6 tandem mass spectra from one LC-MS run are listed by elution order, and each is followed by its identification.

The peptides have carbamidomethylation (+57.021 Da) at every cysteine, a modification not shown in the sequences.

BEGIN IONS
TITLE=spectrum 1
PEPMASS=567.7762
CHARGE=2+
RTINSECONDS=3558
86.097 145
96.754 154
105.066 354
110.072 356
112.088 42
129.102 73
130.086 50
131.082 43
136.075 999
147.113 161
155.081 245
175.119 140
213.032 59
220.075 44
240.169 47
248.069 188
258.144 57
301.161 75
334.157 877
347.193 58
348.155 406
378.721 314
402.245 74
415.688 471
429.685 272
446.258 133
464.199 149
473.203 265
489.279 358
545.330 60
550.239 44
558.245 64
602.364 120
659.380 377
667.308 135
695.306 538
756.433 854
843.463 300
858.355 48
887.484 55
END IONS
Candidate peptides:
1) SCNEVVVAEK - strong
Peak identities:
  129.102 y1-H2O
  130.086 y1-NH3
  147.113 y1
  220.075 a2
  248.069 b2
  258.144 y2-H2O
  347.193 y3
  446.258 y4
  545.330 y5
  887.484 y8
Probable co-eluting peptide: GSRPCHYSPGISGVAR [z=3] - y1 175.119, b3 301.161, y4 402.245, y5 489.279, b5 558.245, y6 602.364, y7 659.380, b6 695.306, y8 756.433, y9 843.463

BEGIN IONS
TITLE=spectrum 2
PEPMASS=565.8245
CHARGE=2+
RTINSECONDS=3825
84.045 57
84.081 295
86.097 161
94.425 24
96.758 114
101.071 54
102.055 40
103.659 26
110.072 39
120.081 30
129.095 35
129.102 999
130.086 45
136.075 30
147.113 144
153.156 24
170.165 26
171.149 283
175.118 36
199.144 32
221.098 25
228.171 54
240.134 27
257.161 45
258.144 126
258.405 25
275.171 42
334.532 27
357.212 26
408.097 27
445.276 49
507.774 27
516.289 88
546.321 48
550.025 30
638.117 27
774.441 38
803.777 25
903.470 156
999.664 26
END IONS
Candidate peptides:
1) VKEDITGLQK - very strong
Peak identities:
  84.045 immonium E-H2O
  84.081 immonium K-NH3
  86.097 immonium L/I
  101.071 immonium Q
  102.055 immonium E
  129.102 y1-H2O
  130.086 y1-NH3
  147.113 y1
  228.171 b2
  257.161 y2-H2O
  258.144 y2-NH3
  275.171 y2
  357.212 b3
  445.276 y4
  507.774 y9-NH3^2+
  516.289 y9^2+
  546.321 y5
  774.441 y7
  903.470 y8

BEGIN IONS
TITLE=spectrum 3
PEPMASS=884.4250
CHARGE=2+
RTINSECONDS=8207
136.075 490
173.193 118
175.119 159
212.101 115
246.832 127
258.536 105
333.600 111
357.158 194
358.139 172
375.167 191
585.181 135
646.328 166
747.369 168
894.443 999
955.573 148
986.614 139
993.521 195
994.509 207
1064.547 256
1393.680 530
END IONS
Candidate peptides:
1) NPYGNGTAVFTNSGAAAR - strong
Peak identities:
  136.075 immonium Y
  175.119 y1
  212.101 b2
  357.158 b3-H2O
  358.139 b3-NH3
  375.167 b3
  646.328 y7
  747.369 y8
  894.443 y9
  1064.547 y11
  1393.680 y15

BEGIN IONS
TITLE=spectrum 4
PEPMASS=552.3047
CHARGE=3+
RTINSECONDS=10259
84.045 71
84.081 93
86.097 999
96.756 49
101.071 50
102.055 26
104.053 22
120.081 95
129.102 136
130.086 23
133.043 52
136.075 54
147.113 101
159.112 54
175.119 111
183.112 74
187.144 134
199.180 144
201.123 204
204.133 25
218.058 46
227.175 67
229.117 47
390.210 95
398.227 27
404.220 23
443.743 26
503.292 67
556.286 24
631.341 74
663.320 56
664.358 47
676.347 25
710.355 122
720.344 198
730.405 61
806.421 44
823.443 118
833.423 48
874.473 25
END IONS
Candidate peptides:
1) EVVEEDLAKVEPAVK - strong
Peak identities:
  84.045 immonium E-H2O
  84.081 immonium K-NH3
  86.097 immonium L/I
  102.055 a1
  129.102 y1-H2O
  130.086 y1-NH3
  147.113 y1
  159.112 y3^2+
  201.123 a2
  229.117 b2
  664.358 y12^2+

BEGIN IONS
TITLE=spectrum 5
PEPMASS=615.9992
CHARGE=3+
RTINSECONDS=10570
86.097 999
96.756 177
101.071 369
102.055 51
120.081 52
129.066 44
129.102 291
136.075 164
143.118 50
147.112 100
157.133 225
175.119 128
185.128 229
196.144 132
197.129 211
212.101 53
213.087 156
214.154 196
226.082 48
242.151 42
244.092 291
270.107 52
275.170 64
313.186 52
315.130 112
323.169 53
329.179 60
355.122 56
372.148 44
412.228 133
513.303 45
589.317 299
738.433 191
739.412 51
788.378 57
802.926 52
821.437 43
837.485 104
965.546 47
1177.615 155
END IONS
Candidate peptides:
1) LAQDAGIPDGAVNVIHGAK - very strong
Peak identities:
  86.097 immonium L/I
  101.071 immonium Q
  129.066 AG internal
  129.102 y1-H2O
  147.112 y1
  157.133 a2
  185.128 b2
  213.087 PD internal
  242.151 AGI internal
  244.092 QD internal
  270.107 PDG internal
  275.170 y3
  313.186 b3
  315.130 AQD internal
  372.148 QDAG internal
  412.228 y4
  589.317 y12^2+
  837.485 y8
  965.546 y10
  1177.615 y12

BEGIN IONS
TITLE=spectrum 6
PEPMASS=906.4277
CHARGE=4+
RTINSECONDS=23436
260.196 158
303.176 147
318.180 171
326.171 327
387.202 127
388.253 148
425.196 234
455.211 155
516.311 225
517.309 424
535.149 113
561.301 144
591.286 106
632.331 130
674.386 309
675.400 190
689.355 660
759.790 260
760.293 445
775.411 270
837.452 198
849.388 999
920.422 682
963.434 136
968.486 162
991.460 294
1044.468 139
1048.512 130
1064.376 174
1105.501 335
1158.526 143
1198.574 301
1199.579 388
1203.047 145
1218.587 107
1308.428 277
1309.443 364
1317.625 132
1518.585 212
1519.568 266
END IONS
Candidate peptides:
1) FGLSSGTADFTGHALGLHLDDEYLNAACGDTIQR - strong
Peak identities:
  303.176 y2
  318.180 b3
  387.202 b4-H2O
  425.196 y7^2+
  517.309 y4
  632.331 y5
  689.355 y6
  849.388 y7
  920.422 y8
  991.460 y9
  1105.501 y10
  1203.047 b23^2+
  1218.587 y11

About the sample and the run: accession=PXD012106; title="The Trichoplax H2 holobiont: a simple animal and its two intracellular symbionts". The sample analysed here came from Trichoplax sp. H2. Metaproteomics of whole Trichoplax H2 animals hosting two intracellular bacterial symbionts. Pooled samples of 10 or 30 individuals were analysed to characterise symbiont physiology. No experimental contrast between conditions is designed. The sample: material: whole animals. Digestion was done with trypsin. Which instrument and fragmentation? Q Exactive and HCD.